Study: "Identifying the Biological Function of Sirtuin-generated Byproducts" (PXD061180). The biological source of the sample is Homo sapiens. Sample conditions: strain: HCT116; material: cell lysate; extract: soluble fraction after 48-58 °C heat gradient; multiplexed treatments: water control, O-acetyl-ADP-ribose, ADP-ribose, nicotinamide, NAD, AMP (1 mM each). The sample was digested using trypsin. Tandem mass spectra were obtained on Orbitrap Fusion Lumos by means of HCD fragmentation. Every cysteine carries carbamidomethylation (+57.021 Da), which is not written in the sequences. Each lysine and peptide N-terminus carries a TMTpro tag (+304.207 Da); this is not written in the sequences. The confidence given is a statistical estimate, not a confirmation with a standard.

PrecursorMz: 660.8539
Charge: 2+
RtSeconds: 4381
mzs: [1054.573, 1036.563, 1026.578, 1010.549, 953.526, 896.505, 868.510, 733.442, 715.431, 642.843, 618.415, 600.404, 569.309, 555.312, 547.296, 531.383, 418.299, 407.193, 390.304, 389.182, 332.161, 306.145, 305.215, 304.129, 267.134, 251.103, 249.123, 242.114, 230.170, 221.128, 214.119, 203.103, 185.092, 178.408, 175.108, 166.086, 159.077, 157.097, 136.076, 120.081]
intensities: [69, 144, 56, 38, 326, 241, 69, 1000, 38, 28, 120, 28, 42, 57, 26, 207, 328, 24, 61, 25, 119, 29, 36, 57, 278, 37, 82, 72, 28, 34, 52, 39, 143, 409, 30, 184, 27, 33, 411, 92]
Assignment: ILSDYGTTF - confident, 99%
PTMs: only the fixed ones
Formula: C55[13C]7H94N10[15N]2O19
Mass error: -0.1 ppm
Bonds covered: 8 of 8
From protein: Late secretory pathway protein AVL9 homolog (AVL9, Q8NBF6)
Location: 528-536
Specificity: one end was not made by the enzyme
Residues the ladder does not order: none
Ion assignments: 120.08 [imm F]; 136.08 [imm Y]; 159.08 [GT internal]; 166.09 [y1]; 175.11 [TT-CO internal]; 185.09 [TT-H2O internal]; 203.10 [TT internal]; 249.12 [y2-H2O]; 267.13 [y2]; 305.22 [whole tag]; 390.30 [a1]; 407.19 [y4-H2O]; 418.30 [b1]; 531.38 [b2]; 600.40 [b3-H2O]; 618.42 [b3]; 715.43 [b4-H2O]; 733.44 [b4]; 868.51 [a5]; 896.51 [b5]; 953.53 [b6]; 1026.58 [a7]; 1036.56 [b7-H2O]; 1054.57 [b7]